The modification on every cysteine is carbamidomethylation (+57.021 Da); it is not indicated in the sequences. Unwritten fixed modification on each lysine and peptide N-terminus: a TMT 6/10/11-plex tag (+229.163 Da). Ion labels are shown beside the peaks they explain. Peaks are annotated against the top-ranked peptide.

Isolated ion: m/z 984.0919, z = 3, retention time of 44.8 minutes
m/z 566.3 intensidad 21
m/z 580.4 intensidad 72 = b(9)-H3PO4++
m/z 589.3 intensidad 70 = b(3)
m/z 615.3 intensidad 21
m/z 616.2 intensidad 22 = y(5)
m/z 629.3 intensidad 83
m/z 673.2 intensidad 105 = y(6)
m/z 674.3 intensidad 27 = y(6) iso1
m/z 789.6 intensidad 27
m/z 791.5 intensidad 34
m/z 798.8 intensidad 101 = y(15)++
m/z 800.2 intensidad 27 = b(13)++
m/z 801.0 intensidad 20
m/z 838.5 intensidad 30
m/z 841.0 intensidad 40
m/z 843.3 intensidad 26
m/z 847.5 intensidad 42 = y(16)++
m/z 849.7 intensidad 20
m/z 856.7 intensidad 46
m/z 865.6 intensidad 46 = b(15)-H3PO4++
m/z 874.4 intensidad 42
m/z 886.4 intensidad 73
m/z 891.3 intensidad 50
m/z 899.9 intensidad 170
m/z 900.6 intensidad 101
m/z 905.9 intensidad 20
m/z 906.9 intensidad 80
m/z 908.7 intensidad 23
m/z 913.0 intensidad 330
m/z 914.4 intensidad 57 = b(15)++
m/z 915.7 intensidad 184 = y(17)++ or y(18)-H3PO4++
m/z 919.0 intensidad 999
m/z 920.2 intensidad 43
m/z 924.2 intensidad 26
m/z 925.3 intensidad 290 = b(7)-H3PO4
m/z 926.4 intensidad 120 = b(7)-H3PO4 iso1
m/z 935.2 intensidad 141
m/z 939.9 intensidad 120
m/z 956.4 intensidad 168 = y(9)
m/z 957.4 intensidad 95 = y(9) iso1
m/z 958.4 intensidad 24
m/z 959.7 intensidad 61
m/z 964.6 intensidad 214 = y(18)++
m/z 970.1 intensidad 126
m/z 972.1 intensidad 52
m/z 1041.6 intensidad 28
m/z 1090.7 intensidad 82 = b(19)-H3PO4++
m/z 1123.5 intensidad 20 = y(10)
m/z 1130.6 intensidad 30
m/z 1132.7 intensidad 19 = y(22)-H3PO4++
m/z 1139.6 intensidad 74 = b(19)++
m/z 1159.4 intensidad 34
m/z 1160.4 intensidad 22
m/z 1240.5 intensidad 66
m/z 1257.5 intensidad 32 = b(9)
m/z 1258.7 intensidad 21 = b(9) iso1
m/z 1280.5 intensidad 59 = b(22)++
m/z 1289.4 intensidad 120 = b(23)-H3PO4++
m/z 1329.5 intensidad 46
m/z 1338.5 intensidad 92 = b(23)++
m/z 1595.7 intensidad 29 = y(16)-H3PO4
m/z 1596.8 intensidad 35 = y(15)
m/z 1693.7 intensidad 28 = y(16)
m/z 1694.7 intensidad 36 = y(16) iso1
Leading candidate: TEEPLGS(ph)PHPSGTVES(ph)PGEGPQDTR, 0.98
PTMs: phosphorylation on S7 and phosphorylation on S16
Elemental formula: C114[13C]4H187N32[15N]O51P2
Precursor error: -3.2 ppm
Matched intensity: 43%
Bonds covered: 11 of 24
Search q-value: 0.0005
Protein: Zinc finger protein 446 (ZNF446, Q9NWS9)
Species: Homo sapiens

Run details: The sample comes from Homo sapiens. Sample details: strain: HEK293T; material: cells; extract: phosphopeptide enrichment (Fe-NTA); fraction: 2. The proteins were cleaved with trypsin. Instrument: Orbitrap Fusion Lumos; fragmentation: CID. MS2 resolution: low (0.5 m/z tolerance).